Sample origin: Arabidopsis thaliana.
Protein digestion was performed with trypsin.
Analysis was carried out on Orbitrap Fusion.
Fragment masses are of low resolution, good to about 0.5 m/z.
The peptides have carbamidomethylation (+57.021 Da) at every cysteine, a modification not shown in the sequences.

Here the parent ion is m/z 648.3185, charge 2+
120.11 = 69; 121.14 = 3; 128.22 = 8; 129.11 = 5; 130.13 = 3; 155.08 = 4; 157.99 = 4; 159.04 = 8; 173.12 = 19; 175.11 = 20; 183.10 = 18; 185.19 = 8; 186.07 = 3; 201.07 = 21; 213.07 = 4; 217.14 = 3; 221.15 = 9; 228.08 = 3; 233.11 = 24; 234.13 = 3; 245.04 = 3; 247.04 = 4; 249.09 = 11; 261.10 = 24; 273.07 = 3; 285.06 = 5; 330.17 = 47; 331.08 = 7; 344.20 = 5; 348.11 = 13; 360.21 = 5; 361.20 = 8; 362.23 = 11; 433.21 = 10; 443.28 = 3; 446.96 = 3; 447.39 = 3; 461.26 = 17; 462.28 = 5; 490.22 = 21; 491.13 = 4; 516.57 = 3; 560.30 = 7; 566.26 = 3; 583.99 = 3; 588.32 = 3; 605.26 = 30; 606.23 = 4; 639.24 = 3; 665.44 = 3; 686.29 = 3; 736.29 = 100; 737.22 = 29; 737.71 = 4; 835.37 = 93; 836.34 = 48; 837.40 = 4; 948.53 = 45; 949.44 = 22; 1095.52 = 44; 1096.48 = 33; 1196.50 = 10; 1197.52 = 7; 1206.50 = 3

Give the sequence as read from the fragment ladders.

Precursor m/z 648.3185, charge 2+, neutral mass 1294.622 Da.

y ions read from the C-terminal end; the starting point is water plus a proton (19.018):
y1 175.11: +156.09 = R
y? 361.20: +186.09 = possibly W, or A + D, or E + G, or S + V
y? 490.22: +129.02 = E
y? 605.26: +115.04 = D
y? 736.29: +131.03 = M
y? 835.37: +99.08 = V
y? 948.53: +113.16 = L/I
y? 1095.52: +146.99 = F
y? 1196.50: +100.98 = T
From the last y ion up to MH+: 99.13 = V

Starting from a proton (1.007), the b series reads from the N-terminus:
b2 201.07: +200.06 = possibly A + E, or L/I + S, or T + V
b3 348.11: +147.04 = F
b4 461.26: +113.15 = L/I
b5 560.30: +99.04 = V

These steps get as far as VTFLVMDE[186.09 Da]R, leaving the gaps open. L is written for L/I.

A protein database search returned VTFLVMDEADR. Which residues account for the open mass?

186.09 Da is AD, whose residues add up to 186.064.
Total: 1294.623 Da calculated, 1294.622 Da from the precursor.

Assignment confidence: 99%
Ions assigned: 175.11 y1, 361.20 y3, 490.22 y4, 605.26 y5, 736.29 y6, 835.37 y7, 948.53 y8, 1095.52 y9, 1196.50 y10, 201.07 b2, 348.11 b3, 461.26 b4, 560.30 b5, 273.07 y2-NH3, 344.20 y3-NH3, 588.32 y5-NH3, 183.10 b2-H2O, 330.17 b3-H2O, 443.28 b4-H2O, 173.12 a2, 433.21 a4, 120.11 Imm-F, 462.28 b4 M+1, 491.13 y4 M+1, 606.23 y5 M+1, 737.22 y6 M+1, 836.34 y7 M+1, 949.44 y8 M+1, 1096.48 y9 M+1, 1197.52 y10 M+1